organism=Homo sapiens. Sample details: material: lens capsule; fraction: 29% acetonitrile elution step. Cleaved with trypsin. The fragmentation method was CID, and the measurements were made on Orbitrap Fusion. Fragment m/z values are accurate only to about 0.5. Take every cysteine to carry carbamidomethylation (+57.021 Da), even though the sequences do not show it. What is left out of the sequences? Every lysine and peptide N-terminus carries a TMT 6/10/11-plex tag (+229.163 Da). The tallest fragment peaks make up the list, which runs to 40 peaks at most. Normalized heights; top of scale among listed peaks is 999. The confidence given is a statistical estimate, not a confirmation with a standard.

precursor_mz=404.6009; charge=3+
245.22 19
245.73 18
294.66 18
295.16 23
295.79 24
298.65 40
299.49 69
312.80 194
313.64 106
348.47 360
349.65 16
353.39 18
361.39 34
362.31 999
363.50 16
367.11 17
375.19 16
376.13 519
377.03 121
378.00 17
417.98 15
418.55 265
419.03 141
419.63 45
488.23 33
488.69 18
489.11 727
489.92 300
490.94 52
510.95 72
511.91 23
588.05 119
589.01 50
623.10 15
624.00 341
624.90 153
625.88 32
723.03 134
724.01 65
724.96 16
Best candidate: HSGLVLK (probable, 95%)
PTMs: only the fixed ones
Error: +0.4 ppm
Protein: Hepatic triacylglycerol lipase (LIPC, P11150)
Taxon: Homo sapiens
Observed mass: 1210.781 Da
Stretches of unproven order: H1-G3
Matched peaks:
376.13: y1
489.11: y2
588.05: y3
510.95: b3
624.00: b4
312.80: b4++
723.03: b5
362.31: b5++
418.55: b6++
377.03: y1 M+1
489.92: y2 M+1
511.91: b3 M+1
589.01: y3 M+1
624.90: b4 M+1
724.01: b5 M+1